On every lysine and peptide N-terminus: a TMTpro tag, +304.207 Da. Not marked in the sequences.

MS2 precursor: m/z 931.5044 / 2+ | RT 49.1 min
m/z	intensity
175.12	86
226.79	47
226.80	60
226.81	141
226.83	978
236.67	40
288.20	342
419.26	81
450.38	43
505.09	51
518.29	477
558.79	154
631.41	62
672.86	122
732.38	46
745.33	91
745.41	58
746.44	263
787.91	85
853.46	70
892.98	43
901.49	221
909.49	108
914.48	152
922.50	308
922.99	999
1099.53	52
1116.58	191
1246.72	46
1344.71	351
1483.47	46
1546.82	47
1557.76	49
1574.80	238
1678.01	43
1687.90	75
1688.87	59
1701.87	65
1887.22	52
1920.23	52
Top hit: NLVDNNRVDTEIR (confident)
Modified residues: only the fixed ones
Calculated monoisotopic mass: 1860.9978 Da
Mass error: -1.9 ppm
Source protein: Polyketide cyclase (Bd3652, Q6MHA0)
Location: 97-109
Ions assigned:
922.99,precursor-NH3 2+
518.29,y4
1344.71,b9
288.20,y2
922.50,precursor-H2O 2+
746.44,b4
1574.80,b11
1116.58,y9
558.79,y9 2+
672.86,b9 2+
175.12,y1
787.91,b11 2+
419.26,b1
1687.90,b12
631.41,b3
1099.53,y9-NH3
1557.76,b11-NH3
1546.82,a11
732.38,y6

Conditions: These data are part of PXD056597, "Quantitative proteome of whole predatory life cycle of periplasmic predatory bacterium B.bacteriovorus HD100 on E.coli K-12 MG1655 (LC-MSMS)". This one is from Bdellovibrio bacteriovorus HD100. Experimental condition: strain: HD100 and K-12 MG1655; material: cell pellet; genotype: wild type; medium: Ca/HEPES buffer. Cleaved with trypsin. The experiment used Orbitrap Fusion Lumos as its mass spectrometer.